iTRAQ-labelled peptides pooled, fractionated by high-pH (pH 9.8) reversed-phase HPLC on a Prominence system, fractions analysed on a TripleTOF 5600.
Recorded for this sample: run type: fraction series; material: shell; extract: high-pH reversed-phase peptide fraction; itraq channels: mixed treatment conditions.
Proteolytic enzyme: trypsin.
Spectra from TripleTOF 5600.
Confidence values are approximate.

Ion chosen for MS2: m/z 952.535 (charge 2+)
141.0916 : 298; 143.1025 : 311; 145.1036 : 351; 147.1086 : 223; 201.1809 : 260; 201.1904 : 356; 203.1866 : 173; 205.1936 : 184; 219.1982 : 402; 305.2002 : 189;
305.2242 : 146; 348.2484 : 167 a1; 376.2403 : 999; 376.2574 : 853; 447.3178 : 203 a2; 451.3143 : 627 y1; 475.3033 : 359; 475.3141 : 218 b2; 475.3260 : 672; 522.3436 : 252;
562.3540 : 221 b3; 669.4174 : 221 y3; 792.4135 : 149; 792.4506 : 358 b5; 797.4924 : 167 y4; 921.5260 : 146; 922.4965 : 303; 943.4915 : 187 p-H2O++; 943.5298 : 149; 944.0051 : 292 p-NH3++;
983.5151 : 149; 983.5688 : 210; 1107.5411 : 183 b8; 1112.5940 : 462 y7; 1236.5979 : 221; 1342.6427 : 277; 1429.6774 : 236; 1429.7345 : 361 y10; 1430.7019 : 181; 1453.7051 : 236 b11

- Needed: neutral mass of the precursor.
  Computed: 1903.055 Da. Method: (m/z − 1.00728) × 2.

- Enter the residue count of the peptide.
  12 residues in total.

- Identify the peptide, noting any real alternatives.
  (+304.21)-AVSTEEGEQFAK(+304.21) (confidence 0.99)

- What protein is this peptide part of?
  Ras-related protein RABB1c (Ahy_A04g021041, A0A445DJI2), residues 128 to 139.

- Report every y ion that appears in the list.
  y1, y3, y4, y7 and y10.

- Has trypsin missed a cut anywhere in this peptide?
  There are none.

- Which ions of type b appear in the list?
  b2, b3, b5, b8 and b11.